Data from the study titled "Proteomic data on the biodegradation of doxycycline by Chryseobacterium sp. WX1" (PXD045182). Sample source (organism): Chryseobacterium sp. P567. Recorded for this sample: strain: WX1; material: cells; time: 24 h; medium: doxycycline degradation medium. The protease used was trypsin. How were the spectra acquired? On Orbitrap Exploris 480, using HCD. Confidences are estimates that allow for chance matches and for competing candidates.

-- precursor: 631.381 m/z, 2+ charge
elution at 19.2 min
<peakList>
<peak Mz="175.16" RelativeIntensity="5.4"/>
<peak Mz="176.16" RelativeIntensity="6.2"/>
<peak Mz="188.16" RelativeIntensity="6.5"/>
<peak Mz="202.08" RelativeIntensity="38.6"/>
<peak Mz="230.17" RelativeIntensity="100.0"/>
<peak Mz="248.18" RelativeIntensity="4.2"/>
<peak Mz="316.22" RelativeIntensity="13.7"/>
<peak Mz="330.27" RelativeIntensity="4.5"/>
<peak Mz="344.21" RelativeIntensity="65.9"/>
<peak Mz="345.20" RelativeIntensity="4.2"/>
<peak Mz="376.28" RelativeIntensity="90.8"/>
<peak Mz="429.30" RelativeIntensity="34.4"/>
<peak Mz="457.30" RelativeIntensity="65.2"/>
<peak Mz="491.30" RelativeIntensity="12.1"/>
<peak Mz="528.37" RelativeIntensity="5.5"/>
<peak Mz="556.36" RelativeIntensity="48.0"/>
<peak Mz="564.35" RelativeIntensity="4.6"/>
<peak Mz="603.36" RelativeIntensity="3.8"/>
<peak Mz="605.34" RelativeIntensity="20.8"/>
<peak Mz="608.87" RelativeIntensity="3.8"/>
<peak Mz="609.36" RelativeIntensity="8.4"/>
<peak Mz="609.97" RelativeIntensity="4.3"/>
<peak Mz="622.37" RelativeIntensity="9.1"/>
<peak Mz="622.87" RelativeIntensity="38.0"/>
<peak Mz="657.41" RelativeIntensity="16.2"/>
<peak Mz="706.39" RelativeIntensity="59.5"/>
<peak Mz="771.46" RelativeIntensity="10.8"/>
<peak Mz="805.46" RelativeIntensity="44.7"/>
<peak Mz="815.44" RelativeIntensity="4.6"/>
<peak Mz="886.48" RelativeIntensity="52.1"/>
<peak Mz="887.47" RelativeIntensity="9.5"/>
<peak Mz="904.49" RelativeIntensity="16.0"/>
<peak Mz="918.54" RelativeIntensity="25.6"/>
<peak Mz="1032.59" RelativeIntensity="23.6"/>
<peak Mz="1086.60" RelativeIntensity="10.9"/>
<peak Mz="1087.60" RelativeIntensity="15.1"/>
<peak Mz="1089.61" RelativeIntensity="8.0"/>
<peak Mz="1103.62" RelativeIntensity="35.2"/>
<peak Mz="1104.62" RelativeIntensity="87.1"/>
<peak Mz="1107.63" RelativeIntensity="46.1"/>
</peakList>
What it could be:
  (+229.16)-NIVTNDK(+229.16) (0.99)
Modified residues: a TMT 6/10/11-plex tag on the N-terminus and a TMT 6/10/11-plex tag on K7; Explained intensity: 67%; Neutral mass: 1260.747 Da; Order not shown by the fragments: none
Annotated peaks:
230.17: intact tag
376.28: y1
344.21: b1
457.30: b2
706.39: y4
886.48: b6
556.36: b3
805.46: y5
622.87: precursor-NH3²⁺
429.30: a2
918.54: y6
605.34: y3
657.41: b4
316.22: a1
491.30: y2
771.46: b5
622.37: precursor-H2O²⁺
528.37: a3